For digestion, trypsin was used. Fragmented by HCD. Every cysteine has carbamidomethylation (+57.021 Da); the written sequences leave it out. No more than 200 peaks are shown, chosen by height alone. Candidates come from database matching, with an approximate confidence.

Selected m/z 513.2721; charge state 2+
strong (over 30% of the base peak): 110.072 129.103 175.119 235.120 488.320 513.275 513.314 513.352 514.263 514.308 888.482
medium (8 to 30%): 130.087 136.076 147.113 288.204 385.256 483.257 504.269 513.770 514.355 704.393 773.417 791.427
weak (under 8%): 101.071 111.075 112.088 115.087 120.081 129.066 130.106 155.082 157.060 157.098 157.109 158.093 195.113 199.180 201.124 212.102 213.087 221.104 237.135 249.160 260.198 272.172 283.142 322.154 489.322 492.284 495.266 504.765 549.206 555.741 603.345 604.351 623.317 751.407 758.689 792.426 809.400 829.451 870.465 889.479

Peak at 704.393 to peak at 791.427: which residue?
A residue mass of 87.032, that of serine (S), matches the observed gap of 87.034.

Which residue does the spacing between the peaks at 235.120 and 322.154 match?
Gap 87.034: serine (S), residue mass 87.032.

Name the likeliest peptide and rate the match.
HPSTN[Deamidated]SLLR (firm)

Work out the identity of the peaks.
110.07  immonium H
111.08  immonium H 13C
112.09  immonium R-NH3
157.11  y1-H2O
158.09  y1-NH3
175.12  y1
201.12  int. SL
212.10  b4^2
235.12  b2
288.20  y2
322.15  b3
488.32  y4
489.32  y4 13C
504.27  precursor-H2O^2
513.28  precursor^2
603.35  y5
604.35  y5 13C
704.39  y6
773.42  y7-H2O
791.43  y7
792.43  y7 13C
870.47  y8-H2O
888.48  y8
889.48  y8 13C

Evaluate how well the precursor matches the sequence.
Taking 513.2724 as the calculated m/z, the error equals -0.5 ppm.

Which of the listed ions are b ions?
b2, b3 and b4.